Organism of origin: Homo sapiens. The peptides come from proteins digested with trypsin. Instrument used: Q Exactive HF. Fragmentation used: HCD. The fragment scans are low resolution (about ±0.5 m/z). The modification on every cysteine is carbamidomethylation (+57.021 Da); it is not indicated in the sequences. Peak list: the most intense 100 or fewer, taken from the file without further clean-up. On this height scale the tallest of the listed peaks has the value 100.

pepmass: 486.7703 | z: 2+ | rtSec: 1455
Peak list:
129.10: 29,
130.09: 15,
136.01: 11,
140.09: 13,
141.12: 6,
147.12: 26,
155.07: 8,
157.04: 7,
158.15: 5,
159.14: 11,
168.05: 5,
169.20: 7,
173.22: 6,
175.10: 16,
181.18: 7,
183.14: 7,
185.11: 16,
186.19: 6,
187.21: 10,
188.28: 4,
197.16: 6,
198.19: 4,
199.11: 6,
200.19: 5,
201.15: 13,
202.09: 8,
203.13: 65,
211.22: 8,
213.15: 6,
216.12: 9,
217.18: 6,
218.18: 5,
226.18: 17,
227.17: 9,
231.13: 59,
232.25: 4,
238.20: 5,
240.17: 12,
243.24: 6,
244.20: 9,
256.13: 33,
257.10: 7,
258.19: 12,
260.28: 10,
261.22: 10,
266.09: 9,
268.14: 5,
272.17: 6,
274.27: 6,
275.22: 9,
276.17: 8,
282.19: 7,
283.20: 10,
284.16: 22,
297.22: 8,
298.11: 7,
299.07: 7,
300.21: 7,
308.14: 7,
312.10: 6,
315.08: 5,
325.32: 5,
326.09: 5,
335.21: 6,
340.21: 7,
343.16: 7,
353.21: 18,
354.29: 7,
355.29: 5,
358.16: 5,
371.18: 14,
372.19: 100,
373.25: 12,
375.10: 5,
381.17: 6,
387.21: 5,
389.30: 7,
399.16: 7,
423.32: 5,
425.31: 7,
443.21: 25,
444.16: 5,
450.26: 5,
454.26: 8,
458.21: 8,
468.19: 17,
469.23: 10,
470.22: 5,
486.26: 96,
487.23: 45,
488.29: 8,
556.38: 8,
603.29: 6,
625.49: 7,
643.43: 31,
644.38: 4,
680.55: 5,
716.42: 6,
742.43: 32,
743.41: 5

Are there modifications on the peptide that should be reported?
No, none to report.

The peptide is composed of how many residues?
It contains 9 residues.

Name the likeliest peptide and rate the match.
ETAPTTPKK (very strong)

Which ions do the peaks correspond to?
372.19 y3 | 203.13 a2 | 231.13 b2 | 742.43 y7 | 129.10 y1-H2O | 147.12 y1 | 284.16 b3-H2O | 373.25 y3 iso1 | 258.19 y2-NH3 | 275.22 y2 | 556.38 y5-H2O | 399.16 b4 | 381.17 b4-H2O | 213.15 b2-H2O | 743.41 y7 iso1